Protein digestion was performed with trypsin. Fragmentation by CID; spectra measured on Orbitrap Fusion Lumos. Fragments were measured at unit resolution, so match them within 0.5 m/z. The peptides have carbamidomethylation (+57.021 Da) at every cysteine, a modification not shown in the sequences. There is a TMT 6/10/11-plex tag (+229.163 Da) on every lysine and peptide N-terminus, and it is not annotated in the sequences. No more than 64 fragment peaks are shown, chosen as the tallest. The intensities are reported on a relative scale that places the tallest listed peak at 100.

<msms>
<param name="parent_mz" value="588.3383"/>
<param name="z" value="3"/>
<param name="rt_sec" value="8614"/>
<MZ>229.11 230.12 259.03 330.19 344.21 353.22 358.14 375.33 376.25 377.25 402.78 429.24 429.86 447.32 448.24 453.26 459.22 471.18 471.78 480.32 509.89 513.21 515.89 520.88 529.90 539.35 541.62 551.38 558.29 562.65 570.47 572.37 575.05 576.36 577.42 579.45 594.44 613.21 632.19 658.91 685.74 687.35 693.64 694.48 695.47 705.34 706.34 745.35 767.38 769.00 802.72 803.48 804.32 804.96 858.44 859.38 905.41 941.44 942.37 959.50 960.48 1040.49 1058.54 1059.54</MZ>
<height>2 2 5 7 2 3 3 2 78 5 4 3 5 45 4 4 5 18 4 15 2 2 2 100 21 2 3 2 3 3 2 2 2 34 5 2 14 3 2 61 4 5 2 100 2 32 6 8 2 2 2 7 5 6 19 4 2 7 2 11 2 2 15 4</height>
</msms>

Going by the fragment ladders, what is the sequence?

The neutral mass is 1761.993 Da for the 3+ precursor at m/z 588.3383.

The y-ion series, read from the C-terminus, with a start of 19.018 (water plus a proton):
y1 376.25: +357.23 = K(+229.16)
y2 447.32: +71.07 = A
y3 576.36: +129.04 = E
y4 705.34: +128.98 = E
y6 905.41: +200.07 = a gap consistent with A + E, or L/I + S, or T + V
From the last y ion up to MH+: 857.59 = an unassigned stretch

The b ions, taken from the N-terminus, build up from a proton (1.007):
b ion 745.35: +744.34 = an unassigned stretch
b ion 858.44: +113.09 = L/I
b ion 959.50: +101.06 = T
b ion 1058.54: +99.04 = V

Combined: [gap 744.34]LTVEEAK. These steps give only the mass of each gap. L is written for L/I.

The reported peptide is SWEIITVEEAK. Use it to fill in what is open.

The gap of 744.34 is (+229.16)-SWEI, calculated 744.401.
The peptide's calculated mass is 1761.992 Da.

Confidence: secure
Peak assignments: 353.22 y4++, 376.25 y1, 377.25 y1 isotope, 402.78 y5++, 429.24 y2-H2O, 429.86 b5++, 447.32 y2, 448.24 y2 isotope, 453.26 y6++, 471.18 b6-H2O++, 480.32 b6++, 520.88 b7-H2O++, 529.90 b7++, 558.29 y3-H2O, 576.36 y3, 577.42 y3 isotope, 594.44 b8++, 658.91 b9++, 687.35 y4-H2O, 694.48 b10++, 705.34 y4, 706.34 y4 isotope, 745.35 b4, 858.44 b5, 859.38 b5 isotope, 905.41 y6, 941.44 b6-H2O, 942.37 b6-H2O isotope, 959.50 b6, 960.48 b6 isotope, 1058.54 b7, 1059.54 b7 isotope